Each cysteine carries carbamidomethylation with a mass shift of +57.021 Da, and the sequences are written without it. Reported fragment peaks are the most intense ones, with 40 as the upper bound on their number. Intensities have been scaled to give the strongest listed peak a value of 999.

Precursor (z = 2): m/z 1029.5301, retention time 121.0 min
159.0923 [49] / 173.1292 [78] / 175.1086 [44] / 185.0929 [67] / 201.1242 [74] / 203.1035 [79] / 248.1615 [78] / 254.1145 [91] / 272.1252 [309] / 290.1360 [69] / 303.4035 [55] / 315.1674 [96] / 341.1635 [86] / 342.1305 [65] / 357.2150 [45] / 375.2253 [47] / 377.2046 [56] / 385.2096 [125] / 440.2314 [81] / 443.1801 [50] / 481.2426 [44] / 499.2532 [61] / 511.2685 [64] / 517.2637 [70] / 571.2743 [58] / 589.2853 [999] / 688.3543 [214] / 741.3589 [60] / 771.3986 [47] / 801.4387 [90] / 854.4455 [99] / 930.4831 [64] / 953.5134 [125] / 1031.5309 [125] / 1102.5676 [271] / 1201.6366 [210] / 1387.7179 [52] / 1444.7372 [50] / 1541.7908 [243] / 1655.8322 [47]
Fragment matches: y2 +TK (248.1615), y3 +E (377.2046), y5 +PD (589.2853), y6 +V (688.3543), y7 +I (801.4387), y8 +E (930.4831), y9 +T (1031.5309), y10 +A (1102.5676), y11 +V (1201.6366), y12 +W (1387.7179), y13 +G (1444.7372), y14 +P (1541.7908), y14 2+ (771.3986), y15 +N (1655.8322), b2 +TT (203.1035), b3 +S (290.1360), b5 +IN (517.2637), y5-H2O (571.2743), b2-H2O (185.0929), b3-H2O (272.1252), b4-H2O (385.2096), b5-H2O (499.2532), a2 (175.1086), int SI-CO (173.1292), int SI (201.1242), int SIN (315.1674), int PGW (341.1635), int PDE (342.1305), int PGWV (440.2314), int PDET (443.1801), int PGWVA (511.2685), W immonium (159.0923)
Sequence: TTSINPGWVATEIVPDETK
Certainty: firm, 99%
Theoretical neutral mass: 2057.0317 Da
Mass error: +6.8 ppm
Bond coverage: 15 of 18
Residues the ladder does not order: P15-D16, T18-K19

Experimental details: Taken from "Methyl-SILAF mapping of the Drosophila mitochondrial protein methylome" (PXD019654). Origin (species): Drosophila melanogaster. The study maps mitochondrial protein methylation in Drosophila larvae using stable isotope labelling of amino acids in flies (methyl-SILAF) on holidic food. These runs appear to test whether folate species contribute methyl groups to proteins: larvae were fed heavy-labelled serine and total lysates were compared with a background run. Protease for the digest: trypsin. The technique used to fragment the peptides was HCD.